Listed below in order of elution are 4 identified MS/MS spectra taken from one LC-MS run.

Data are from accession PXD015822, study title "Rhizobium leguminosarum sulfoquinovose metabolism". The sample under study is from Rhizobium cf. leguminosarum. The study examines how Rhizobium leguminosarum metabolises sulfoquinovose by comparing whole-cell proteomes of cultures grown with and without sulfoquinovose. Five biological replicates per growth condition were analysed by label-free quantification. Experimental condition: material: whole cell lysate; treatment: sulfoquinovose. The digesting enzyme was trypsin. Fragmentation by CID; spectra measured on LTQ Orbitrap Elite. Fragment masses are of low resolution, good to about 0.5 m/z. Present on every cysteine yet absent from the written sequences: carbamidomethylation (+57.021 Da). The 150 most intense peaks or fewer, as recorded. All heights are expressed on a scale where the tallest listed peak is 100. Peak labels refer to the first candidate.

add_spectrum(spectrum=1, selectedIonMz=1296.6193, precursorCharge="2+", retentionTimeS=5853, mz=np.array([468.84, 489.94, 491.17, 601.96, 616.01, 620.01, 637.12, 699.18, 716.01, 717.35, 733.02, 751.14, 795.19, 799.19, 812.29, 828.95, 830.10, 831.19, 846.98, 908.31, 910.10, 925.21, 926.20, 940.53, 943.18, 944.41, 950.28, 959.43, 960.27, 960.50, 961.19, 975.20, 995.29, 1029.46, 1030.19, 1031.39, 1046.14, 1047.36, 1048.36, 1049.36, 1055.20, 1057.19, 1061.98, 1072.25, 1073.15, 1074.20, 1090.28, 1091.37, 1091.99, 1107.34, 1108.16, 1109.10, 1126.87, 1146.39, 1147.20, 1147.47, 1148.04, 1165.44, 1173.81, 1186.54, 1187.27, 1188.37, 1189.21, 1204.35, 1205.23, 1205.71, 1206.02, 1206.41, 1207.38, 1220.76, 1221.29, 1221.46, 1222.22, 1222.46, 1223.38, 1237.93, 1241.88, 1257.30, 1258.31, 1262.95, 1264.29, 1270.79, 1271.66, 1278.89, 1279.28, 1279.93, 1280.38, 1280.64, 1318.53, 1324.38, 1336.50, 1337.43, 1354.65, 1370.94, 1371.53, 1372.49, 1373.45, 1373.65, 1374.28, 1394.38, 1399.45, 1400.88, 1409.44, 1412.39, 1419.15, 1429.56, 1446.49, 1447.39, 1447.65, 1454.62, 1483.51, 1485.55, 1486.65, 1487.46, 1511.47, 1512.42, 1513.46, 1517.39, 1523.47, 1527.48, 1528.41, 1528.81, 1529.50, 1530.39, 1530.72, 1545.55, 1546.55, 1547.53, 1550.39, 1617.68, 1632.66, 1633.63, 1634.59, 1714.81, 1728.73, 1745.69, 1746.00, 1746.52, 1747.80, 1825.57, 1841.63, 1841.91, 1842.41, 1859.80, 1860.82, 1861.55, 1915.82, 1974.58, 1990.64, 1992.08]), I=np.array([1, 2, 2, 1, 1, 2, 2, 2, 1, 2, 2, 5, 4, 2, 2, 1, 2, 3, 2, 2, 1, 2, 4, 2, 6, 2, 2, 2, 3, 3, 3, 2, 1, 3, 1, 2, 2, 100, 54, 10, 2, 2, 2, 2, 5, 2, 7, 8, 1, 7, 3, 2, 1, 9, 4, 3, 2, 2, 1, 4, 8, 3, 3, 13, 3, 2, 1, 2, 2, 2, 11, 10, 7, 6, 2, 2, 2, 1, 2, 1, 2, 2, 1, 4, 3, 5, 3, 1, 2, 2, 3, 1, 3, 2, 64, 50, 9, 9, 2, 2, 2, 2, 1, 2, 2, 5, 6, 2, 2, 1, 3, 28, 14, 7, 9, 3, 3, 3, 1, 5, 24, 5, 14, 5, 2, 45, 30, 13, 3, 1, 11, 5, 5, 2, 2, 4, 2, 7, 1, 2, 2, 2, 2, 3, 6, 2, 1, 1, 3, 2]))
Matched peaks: 751.14 = y6+; 1047.36 = y9+; 1146.39 = y10+; 1371.53 = y12+; 1485.55 = y13+; 1632.66 = y14+; 1745.69 = y15+; 1859.80 = y16+; 960.27 = b8+; 1107.34 = b9+; 1221.29 = b10+; 1446.49 = b12+; 1545.55 = b13+; 1029.46 = y9-H2O+; 943.18 = b8-NH3+; 1090.28 = b9-NH3+; 1204.35 = b10-NH3+; 1429.56 = b12-NH3+; 1527.48 = b13-H2O+; 1528.41 = b13-NH3+; 1048.36 = y9+ 13C; 1108.16 = b9+ 13C; 1147.20 = y10+ 13C; 1205.23 = b10-NH3+ 13C; 1372.49 = y12+ 13C; 1447.39 = b12+ 13C; 1486.65 = y13+ 13C; 1546.55 = b13+ 13C; 1633.63 = y14+ 13C
Sequence: MNQEVMNLFNPQVPAQNFDSIR (confidence 0.99)

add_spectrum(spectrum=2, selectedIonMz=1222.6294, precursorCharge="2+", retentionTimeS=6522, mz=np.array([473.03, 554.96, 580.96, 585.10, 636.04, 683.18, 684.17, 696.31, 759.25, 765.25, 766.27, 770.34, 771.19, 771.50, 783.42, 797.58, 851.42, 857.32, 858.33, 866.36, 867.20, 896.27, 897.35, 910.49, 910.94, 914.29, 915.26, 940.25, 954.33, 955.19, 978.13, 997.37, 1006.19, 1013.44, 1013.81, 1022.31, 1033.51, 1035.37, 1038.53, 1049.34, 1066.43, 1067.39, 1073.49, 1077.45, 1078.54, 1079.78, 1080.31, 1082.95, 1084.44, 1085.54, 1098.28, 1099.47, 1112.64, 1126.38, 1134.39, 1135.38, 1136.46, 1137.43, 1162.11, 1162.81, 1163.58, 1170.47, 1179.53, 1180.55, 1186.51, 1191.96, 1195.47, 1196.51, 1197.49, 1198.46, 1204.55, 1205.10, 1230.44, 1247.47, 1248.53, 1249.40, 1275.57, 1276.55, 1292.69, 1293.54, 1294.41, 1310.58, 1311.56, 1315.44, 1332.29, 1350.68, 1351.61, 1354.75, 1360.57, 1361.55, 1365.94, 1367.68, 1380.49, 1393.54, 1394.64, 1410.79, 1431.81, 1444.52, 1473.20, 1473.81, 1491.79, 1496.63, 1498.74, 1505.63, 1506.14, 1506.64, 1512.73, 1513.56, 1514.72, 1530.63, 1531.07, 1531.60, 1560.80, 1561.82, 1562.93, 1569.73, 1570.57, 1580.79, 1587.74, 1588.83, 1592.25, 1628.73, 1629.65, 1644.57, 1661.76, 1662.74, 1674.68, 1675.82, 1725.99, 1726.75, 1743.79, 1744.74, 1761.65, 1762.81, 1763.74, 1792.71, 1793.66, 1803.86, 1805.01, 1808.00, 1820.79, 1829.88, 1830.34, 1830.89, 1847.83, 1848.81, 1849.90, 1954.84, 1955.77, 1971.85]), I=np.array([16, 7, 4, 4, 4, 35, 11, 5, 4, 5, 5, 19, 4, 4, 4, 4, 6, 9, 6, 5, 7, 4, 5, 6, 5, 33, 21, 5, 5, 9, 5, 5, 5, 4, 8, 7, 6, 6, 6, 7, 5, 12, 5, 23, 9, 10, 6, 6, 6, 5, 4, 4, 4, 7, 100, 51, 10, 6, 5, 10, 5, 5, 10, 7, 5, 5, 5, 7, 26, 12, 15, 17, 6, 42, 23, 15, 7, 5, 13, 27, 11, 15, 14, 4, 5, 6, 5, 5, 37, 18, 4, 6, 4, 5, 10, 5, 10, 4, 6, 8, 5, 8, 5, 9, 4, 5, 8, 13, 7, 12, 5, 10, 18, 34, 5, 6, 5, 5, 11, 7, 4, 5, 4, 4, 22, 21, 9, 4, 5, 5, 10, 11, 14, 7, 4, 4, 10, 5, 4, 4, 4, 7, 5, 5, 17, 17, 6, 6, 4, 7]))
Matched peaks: 473.03 = y5+; 683.18 = y7+; 770.34 = y8+; 857.32 = y9+; 914.29 = y10+; 1077.45 = y11+; 1134.39 = y12+; 1247.47 = y13+; 1360.57 = y14+; 1473.81 = y15+; 1560.80 = y16+; 1661.76 = y17+; 1847.83 = y18+; 1084.44 = b10+; 1197.49 = b11+; 1310.58 = b12+; 1367.68 = b13+; 1530.63 = b14+; 1587.74 = b15+; 1674.68 = b16+; 1761.65 = b17+; 1971.85 = b19+; 896.27 = y10-H2O+; 897.35 = y10-NH3+; 1230.44 = y13-NH3+; 1829.88 = y18-H2O+; 765.25 = b7-H2O+; 766.27 = b7-NH3+; 866.36 = b8-H2O+; 867.20 = b8-NH3+; 954.33 = b9-NH3+; 1066.43 = b10-H2O+; 1067.39 = b10-NH3+; 1179.53 = b11-H2O+; 1293.54 = b12-NH3+; 1512.73 = b14-H2O+; 1513.56 = b14-NH3+; 1569.73 = b15-H2O+; 1743.79 = b17-H2O+; 1954.84 = b19-NH3+; 684.17 = y7+ 13C; 771.19 = y8+ 13C; 858.33 = y9+ 13C; 915.26 = y10+ 13C; 1078.54 = y11+ 13C; 1135.38 = y12+ 13C; 1198.46 = b11+ 13C; 1248.53 = y13+ 13C; 1294.41 = b12-NH3+ 13C; 1311.56 = b12+ 13C; 1361.55 = y14+ 13C; 1514.72 = b14-NH3+ 13C; 1588.83 = b15+ 13C; 1662.74 = y17+ 13C; 1675.82 = b16+ 13C; 1762.81 = b17+ 13C; 1848.81 = y18+ 13C; 1955.77 = b19-NH3+ 13C
Sequence: NANTPVWTSLLLGYGSSPLGPDGK (confidence 0.99)

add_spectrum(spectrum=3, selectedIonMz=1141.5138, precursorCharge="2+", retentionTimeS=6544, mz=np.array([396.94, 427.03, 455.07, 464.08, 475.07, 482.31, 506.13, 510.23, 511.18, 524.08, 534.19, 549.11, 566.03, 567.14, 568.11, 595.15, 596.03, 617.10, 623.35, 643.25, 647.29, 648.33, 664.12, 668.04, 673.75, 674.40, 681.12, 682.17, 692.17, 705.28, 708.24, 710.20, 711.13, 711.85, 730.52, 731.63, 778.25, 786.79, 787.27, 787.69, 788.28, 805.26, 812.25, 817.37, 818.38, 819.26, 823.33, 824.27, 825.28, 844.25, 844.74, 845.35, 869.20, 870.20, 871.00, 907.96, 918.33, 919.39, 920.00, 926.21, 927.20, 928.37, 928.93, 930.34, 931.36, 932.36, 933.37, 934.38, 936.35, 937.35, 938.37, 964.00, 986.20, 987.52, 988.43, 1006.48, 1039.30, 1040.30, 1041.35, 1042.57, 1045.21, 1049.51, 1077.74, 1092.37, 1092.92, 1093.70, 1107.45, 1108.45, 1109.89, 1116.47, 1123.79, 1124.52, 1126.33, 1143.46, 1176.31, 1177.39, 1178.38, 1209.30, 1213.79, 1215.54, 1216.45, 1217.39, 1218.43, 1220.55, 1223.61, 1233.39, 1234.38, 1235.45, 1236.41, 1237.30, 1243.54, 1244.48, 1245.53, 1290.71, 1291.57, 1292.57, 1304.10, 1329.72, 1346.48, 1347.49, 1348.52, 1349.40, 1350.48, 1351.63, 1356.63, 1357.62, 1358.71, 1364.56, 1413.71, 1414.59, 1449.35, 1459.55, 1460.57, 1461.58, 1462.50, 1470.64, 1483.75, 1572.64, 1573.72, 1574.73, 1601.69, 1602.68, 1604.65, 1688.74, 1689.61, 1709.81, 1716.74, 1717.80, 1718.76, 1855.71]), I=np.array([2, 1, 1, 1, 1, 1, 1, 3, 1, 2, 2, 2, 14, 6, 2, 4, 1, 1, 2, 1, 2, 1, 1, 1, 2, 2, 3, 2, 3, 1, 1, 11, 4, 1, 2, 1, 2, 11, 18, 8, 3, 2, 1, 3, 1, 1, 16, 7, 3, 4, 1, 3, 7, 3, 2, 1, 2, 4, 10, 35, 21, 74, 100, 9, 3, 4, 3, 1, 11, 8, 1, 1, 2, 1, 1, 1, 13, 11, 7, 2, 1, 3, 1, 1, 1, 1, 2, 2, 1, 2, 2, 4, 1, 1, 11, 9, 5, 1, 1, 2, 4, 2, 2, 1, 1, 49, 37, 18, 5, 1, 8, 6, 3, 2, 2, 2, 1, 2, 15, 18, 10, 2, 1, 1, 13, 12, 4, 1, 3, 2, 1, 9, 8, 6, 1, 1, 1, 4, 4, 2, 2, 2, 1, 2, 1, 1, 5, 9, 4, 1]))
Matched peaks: 566.03 = y4+; 681.12 = y5+; 869.20 = y7+; 926.21 = y8+; 1039.30 = y9+; 1176.31 = y10+; 1233.39 = y11+; 1346.48 = y12+; 1459.55 = y13+; 1572.64 = y14+; 787.27 = y14++; 844.25 = y15++; 928.93 = y17++; 524.08 = b5+; 595.15 = b6+; 710.20 = b7+; 823.33 = b8+; 936.35 = b9+; 1049.51 = b10+; 1243.54 = b12+; 1356.63 = b13+; 1413.71 = b14+; 1716.74 = b17+; 549.11 = y4-NH3+; 1216.45 = y11-NH3+; 692.17 = b7-H2O+; 918.33 = b9-H2O+; 919.39 = b9-NH3+; 1215.54 = a12+; 596.03 = b6+ 13C; 711.13 = b7+ 13C; 824.27 = b8+ 13C; 870.20 = y7+ 13C; 927.20 = y8+ 13C; 937.35 = b9+ 13C; 1040.30 = y9+ 13C; 1177.39 = y10+ 13C; 1217.39 = y11-NH3+ 13C; 1234.38 = y11+ 13C; 1244.48 = b12+ 13C; 1357.62 = b13+ 13C; 1414.59 = b14+ 13C; 1460.57 = y13+ 13C
Sequence: (pyro)-QSLDPADLLIGHIGGMDCCAR (confidence 0.90)

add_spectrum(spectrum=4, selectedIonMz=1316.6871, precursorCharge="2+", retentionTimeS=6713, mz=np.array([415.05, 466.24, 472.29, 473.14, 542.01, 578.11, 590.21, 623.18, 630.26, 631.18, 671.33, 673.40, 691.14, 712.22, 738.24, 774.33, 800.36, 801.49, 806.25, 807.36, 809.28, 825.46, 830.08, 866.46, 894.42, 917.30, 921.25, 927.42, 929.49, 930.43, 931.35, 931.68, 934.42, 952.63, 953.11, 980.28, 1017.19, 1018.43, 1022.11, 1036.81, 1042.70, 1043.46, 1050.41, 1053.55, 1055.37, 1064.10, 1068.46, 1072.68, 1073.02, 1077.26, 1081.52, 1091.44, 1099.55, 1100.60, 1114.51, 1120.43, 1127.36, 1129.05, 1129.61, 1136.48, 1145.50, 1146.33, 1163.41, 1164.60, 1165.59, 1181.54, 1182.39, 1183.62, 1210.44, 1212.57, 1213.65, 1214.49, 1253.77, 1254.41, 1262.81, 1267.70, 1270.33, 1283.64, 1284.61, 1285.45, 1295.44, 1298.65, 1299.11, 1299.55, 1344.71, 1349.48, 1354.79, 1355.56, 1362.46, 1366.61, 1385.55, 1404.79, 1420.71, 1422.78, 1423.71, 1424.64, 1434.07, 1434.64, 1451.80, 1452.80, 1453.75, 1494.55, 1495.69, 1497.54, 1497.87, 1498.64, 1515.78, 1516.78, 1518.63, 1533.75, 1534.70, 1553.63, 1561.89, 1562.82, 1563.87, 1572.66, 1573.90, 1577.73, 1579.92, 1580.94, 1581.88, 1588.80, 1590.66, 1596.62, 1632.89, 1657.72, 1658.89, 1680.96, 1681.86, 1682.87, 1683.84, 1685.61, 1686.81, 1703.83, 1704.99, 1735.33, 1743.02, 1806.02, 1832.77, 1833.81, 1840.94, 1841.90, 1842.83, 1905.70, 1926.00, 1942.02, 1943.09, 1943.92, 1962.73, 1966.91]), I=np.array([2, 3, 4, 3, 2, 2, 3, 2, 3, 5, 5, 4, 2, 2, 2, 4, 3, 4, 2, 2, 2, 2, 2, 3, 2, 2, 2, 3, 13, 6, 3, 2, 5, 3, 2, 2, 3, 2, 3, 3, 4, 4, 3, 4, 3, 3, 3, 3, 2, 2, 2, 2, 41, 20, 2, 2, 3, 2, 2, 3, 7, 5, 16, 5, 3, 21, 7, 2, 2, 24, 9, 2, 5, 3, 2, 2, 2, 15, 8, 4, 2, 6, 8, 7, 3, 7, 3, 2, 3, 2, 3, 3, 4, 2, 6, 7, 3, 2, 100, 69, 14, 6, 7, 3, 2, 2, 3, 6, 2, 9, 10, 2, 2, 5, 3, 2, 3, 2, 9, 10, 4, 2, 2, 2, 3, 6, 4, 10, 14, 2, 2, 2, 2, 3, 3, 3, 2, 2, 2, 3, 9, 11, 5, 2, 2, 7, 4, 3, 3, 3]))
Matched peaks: 472.29 = y4+; 671.33 = y6+; 800.36 = y7+; 929.49 = y8+; 1042.70 = y9+; 1099.55 = y10+; 1212.57 = y11+; 1283.64 = y12+; 1354.79 = y13+; 1451.80 = y14+; 1579.92 = y15+; 1680.96 = y16+; 1840.94 = y17+; 1942.02 = y18+; 1053.55 = b9+; 1181.54 = b10+; 1420.71 = b13+; 1533.75 = b14+; 1703.83 = b16+; 1561.89 = y15-H2O+; 673.40 = b6-H2O+; 774.33 = b7-H2O+; 934.42 = b8-H2O+; 1163.41 = b10-H2O+; 1515.78 = b14-H2O+; 1516.78 = b14-NH3+; 930.43 = y8+ 13C; 1100.60 = y10+ 13C; 1182.39 = b10+ 13C; 1213.65 = y11+ 13C; 1284.61 = y12+ 13C; 1452.80 = y14+ 13C; 1534.70 = b14+ 13C; 1580.94 = y15+ 13C; 1704.99 = b16+ 13C; 1841.90 = y17+ 13C; 1943.09 = y18+ 13C
Sequence: FIDLTTTCTQPAALGIEEAQALLR (confidence 0.99)